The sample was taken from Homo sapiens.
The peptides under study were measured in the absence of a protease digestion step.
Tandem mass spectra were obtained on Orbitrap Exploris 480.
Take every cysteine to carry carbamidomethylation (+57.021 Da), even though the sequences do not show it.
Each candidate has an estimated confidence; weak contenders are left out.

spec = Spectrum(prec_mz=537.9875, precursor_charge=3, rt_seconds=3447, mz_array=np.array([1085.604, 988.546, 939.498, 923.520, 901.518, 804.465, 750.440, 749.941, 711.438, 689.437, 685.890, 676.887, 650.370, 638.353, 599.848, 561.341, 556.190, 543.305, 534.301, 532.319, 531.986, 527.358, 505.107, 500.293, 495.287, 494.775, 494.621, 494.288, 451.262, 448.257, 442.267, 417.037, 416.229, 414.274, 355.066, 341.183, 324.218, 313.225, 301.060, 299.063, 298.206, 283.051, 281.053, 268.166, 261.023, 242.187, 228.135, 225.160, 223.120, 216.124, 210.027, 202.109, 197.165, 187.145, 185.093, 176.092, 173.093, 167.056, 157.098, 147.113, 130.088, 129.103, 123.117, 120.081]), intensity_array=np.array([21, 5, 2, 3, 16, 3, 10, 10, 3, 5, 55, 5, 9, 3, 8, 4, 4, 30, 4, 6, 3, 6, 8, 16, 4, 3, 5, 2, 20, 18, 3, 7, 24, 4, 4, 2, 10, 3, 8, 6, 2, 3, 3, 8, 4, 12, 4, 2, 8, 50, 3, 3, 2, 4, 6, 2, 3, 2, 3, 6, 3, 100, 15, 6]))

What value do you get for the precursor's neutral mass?
It is 1610.941 Da, since (m/z − 1.00728) × 3 gives that value.

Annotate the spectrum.
| m/z | ion |
|---|---|
| 147.113 | y1 +K |
| 448.257 | y4 +PGF |
| 561.341 | y5 +L |
| 689.437 | y6 +K |
| 804.465 | y7 +D |
| 901.518 | y8 +P |
| 451.262 | y8^2 |
| 988.546 | y9 +S |
| 494.775 | y9^2 |
| 1085.604 | y10 +P |
| 543.305 | y10^2 |
| 599.848 | y11^2 +L |
| 650.370 | y12^2 +T |
| 685.890 | y13^2 +A |
| 749.941 | y14^2 +K |
| 500.293 | y14^3 |
| 242.187 | b2 +LK |
| 313.225 | b3 +A |
| 414.274 | b4 +T |
| 527.358 | b5 +L |
| 711.438 | b7 +PS |
| 923.520 | b9 +PD |
| 129.103 | y1-H2O |
| 130.088 | y1-NH3 |
| 534.301 | y10-H2O^2 |
| 676.887 | y13-H2O^2 |
| 225.160 | b2-NH3 |
| 531.986 | p-H2O^3 |
| 532.319 | p-NH3^3 |
| 157.098 | internal-PS-CO |
| 173.093 | internal-AT |
| 185.093 | internal-PS |
| 268.166 | internal-LPG |
| 341.183 | internal-PDK |
| 638.353 | internal-PSPDKL |
| 120.081 | imm. F |
| 750.440 | y14^2 13C |

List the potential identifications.
  LKATLPSPDKLPGFK, 99%